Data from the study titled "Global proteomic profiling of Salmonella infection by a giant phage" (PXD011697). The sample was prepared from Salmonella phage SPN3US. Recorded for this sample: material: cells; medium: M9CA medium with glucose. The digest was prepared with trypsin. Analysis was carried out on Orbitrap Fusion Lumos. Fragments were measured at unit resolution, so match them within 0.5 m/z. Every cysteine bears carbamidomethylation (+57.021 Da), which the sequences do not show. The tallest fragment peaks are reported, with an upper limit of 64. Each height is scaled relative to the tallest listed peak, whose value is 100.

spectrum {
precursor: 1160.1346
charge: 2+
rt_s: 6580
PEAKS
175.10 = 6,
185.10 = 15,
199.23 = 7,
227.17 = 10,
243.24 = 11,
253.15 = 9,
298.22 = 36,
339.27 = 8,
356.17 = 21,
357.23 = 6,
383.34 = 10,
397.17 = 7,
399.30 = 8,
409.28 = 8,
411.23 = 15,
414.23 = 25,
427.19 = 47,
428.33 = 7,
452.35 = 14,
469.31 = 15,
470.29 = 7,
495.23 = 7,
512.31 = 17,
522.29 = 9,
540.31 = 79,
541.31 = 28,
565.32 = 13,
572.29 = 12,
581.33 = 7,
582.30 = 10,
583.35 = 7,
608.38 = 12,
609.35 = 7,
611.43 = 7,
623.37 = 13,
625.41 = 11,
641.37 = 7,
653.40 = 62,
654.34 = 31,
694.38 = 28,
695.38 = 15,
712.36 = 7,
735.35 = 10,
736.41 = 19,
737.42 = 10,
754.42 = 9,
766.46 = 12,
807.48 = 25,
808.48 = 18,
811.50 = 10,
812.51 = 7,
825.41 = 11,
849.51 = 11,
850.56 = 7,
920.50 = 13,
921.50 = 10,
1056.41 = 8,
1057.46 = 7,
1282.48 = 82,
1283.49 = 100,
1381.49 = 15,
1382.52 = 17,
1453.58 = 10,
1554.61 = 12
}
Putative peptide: IALIELITAVPESAYYGTPAAR
Assignment confidence: 99%
Modifications: none | Explained intensity: 46% | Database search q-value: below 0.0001 | Protein: Putative tail sheath protein (SPN3US_0256, G5DEZ9) | Location: 456-477 | Species: Salmonella phage | Precursor neutral mass: 2318.255 Da
Peak identities:
175.10  y1
185.10  b2
298.22  b3
383.34  a4
397.17  y4-17
411.23  b4
414.23  y4
512.31  a5
522.29  b5-18
540.31  b5
541.31  b5 iso1
572.29  y6
625.41  a6
653.40  b6
654.34  b6 iso1
735.35  y7
766.46  b7
849.51  b8-18
850.56  b8-18 iso1
920.50  b9-18
1056.41  y10
1282.48  y12